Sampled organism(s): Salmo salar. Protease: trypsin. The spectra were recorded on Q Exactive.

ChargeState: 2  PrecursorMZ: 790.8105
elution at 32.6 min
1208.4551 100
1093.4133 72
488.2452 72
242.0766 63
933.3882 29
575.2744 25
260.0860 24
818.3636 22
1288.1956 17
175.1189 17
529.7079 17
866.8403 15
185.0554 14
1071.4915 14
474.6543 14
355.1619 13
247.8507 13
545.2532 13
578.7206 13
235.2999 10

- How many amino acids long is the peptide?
  The peptide is 14 residues long.

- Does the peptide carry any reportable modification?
  Yes, the peptide carries carbamidomethylation on C6.

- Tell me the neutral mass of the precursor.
  1579.606 Da, i.e. (m/z − 1.00728) × 2.

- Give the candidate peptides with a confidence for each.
  - DSGLDC(cam)DENSPESR, probability 99%

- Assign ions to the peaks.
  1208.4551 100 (y10)
1093.4133 72 (y9)
488.2452 72 (y4)
242.0766 63 (b3-H2O)
933.3882 29 (y8)
575.2744 25 (y5)
260.0860 24 (b3)
818.3636 22 (y7)
1288.1956 17 (unassigned)
175.1189 17 (y1)
529.7079 17 (unassigned)
866.8403 15 (unassigned)
185.0554 14 (b2-H2O)
1071.4915 14 (unassigned)
474.6543 14 (unassigned)
355.1619 13 (b4-H2O)
247.8507 13 (unassigned)
545.2532 13 (unassigned)
578.7206 13 (unassigned)
235.2999 10 (unassigned)

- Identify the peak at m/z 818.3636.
  The annotation at m/z 818.3636 is y7, which stands for the last 7 residues (ENSPESR), charge 1+.

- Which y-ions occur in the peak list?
  y1, y4, y5, y7, y8, y9 and y10.

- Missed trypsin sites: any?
  It has none.